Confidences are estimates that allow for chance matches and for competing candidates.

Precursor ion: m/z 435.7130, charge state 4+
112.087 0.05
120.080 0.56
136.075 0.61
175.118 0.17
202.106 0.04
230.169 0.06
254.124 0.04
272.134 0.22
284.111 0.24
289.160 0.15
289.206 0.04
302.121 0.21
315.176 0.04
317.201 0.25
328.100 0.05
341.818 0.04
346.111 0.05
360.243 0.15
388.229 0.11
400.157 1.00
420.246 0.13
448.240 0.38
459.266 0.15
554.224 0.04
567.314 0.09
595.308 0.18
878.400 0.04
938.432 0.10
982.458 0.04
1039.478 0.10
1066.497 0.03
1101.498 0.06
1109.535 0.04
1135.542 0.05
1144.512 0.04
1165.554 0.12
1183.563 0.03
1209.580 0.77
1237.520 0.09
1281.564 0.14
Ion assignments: imm. R-NH3 112.09, imm. F 120.08, imm. Y 136.08, y1 175.12, whole tag 230.17, y2-NH3 272.13, y2 289.16, a1 289.21, b1 317.20, y3 388.23, a2 420.25, b2 448.24, y4 459.27, a3 567.31, b3 595.31, y9 982.46, b9 1281.56
Top hit: (tmt)-SMFYLGTVDAVNR, carrying a calcium ion in place of two protons (+37.947 Da) at an undetermined site, high
From protein: Tudor domain-containing protein (NEMVEDRAFT_v1g248415, A7T0X8)
Location: 482-494
Observed mass: 1738.823 Da

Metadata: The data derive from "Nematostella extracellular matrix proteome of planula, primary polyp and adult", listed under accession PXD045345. Sample organism: Nematostella vectensis. Recorded for this sample: material: decellularized mesoglea (extracellular matrix). The digestion used trypsin. These spectra were measured on Q Exactive.